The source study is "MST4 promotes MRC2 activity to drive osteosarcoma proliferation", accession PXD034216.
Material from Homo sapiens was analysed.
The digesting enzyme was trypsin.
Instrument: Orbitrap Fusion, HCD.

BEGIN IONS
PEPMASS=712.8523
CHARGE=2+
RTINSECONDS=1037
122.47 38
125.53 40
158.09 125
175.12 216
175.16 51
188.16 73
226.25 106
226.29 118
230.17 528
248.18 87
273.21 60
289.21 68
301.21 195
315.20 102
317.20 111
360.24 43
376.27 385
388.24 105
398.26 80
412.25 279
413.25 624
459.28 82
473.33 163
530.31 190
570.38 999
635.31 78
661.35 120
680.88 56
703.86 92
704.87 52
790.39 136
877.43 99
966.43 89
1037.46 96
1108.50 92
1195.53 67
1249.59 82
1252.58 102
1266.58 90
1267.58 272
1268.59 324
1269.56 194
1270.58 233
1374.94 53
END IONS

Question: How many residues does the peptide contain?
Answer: Residue count: 12.

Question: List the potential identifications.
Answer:
1. [TMT6plex]-SAAAMESAQSSR: 0.99

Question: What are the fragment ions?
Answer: intact tag 230.17; y1 175.12; b4 530.31; b6 790.39; y1-NH3 158.09; b5 661.35; b1 317.20; b2 388.24; b7 877.43; y10 1037.46; y11 1108.50; p-H2O++ 703.86; y9 966.43; b3 459.28; y6 635.31; a1 289.21; a2 360.24

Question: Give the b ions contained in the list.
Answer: b1, b2, b3, b4, b5, b6 and b7.

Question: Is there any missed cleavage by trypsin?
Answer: None present.

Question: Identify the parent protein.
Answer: DNA-binding protein RFX5 (RFX5, P48382), residues 486 to 497.

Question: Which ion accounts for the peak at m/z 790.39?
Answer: That peak, m/z 790.39, is b6: the first 6 residues (SAAAME), charge 1+.